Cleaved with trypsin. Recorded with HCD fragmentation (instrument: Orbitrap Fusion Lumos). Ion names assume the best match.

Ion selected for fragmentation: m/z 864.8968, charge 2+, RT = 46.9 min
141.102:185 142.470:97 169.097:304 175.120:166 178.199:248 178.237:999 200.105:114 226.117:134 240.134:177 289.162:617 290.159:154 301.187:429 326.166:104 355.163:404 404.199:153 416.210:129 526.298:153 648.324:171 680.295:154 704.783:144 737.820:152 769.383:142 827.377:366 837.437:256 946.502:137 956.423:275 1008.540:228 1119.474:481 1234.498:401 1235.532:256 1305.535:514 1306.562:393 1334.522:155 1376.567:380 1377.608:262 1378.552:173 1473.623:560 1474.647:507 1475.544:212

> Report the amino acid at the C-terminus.
That is arginine (R).

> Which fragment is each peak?
289.162 -> y3, 1473.623 -> y13, 1305.535 -> y11, 1119.474 -> y9, 355.163 -> int. PAAD, 1234.498 -> y10, 1376.567 -> y12, 827.377 -> y7, 956.423 -> y8, 240.134 -> int. PAA, 175.120 -> y1, 680.295 -> y6

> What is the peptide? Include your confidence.
#1 AALPAADYEFFEN(+0.98)GGR (confidence 0.98)

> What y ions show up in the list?
y1, y3, y6, y7, y8, y9, y10, y11, y12 and y13.

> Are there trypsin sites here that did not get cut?
No site was missed.